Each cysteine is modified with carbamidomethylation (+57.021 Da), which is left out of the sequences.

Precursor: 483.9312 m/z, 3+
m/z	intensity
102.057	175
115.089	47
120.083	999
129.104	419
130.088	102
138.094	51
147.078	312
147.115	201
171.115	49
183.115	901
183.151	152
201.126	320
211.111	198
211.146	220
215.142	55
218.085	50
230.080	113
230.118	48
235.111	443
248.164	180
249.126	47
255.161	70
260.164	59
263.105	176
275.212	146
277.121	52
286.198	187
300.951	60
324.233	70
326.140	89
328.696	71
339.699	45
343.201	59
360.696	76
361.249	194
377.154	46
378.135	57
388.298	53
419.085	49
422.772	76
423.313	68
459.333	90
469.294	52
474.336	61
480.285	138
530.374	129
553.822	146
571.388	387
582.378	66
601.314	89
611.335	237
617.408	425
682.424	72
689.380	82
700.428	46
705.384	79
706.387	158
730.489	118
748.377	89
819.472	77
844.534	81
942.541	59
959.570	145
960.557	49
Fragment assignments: [(147.115, "y1"), (275.212, "y2"), (388.298, "y3"), (459.333, "y4"), (530.374, "y5"), (617.408, "y6"), (730.489, "y7"), (844.534, "y8"), (422.772, "y8 2+"), (959.570, "y9"), (480.285, "y9 2+"), (553.822, "y10 2+"), (611.335, "y11 2+"), (129.104, "y1-H2O"), (130.088, "y1-NH3"), (942.541, "y9-NH3"), (211.111, "b2-H2O"), (326.140, "b3-H2O"), (102.057, "a1"), (201.126, "a2"), (230.080, "int DN"), (230.118, "int SAA"), (235.111, "int DF-CO"), (263.105, "int DF"), (343.201, "int LSAA"), (377.154, "int FDN"), (378.135, "int DFD"), (120.083, "immonium F")]
Suggested sequence: EVDFDNLSAAIKK (0.99)
PTMs: none; Formula: C64H104N16O22; Theoretical neutral mass: 1448.7511 Da; Precursor mass error: +14.2 ppm; Bonds covered: 11 of 12; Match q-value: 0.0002; Taxon: Carnobacterium maltaromaticum; Residues the ladder does not order: E1-V2

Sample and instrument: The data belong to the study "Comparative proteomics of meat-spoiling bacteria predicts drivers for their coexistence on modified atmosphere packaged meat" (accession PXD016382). Conditions of this sample: material: bacterial cells; medium: meat simulation medium; time: exponential growth phase. Enzymatic digestion was performed using trypsin. Setup: Q Exactive HF-X, HCD.